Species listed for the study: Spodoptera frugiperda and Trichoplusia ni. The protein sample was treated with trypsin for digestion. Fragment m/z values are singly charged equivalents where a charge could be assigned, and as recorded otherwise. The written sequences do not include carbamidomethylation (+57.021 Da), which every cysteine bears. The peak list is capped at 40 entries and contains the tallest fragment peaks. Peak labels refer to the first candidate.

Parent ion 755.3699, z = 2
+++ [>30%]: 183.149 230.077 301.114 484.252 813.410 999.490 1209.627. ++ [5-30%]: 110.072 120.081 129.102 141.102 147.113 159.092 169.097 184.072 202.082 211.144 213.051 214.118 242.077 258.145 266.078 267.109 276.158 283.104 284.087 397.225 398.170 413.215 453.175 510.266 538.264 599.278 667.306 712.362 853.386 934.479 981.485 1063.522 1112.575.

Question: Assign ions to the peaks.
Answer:
147.113: y1 +K
276.158: y2 +E
413.215: y3 +H
484.252: y4 +A
599.278: y5 +D
712.362: y6 +I
813.410: y7 +T
999.490: y8 +W
1112.575: y9 +L
1209.627: y10 +P
230.077: b2 +ND
301.114: b3 +A
398.170: b4 +P
129.102: y1-18
258.145: y2-18
981.485: y8-18
213.051: b2-17
283.104: b3-18
284.087: b3-17
202.082: a2
141.102: AP-28 internal
169.097: AP internal
183.149: PL-28 internal
211.144: PL internal
267.109: HE internal
397.225: PLW internal
453.175: DAHE internal
110.072: imm(H)
159.092: imm(W)

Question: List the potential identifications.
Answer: NDAPLWTIDAHEK
Certainty: 0.99

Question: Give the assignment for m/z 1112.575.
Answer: Peak m/z 1112.575 -> y9: the last 9 residues (LWTIDAHEK), charge 1+.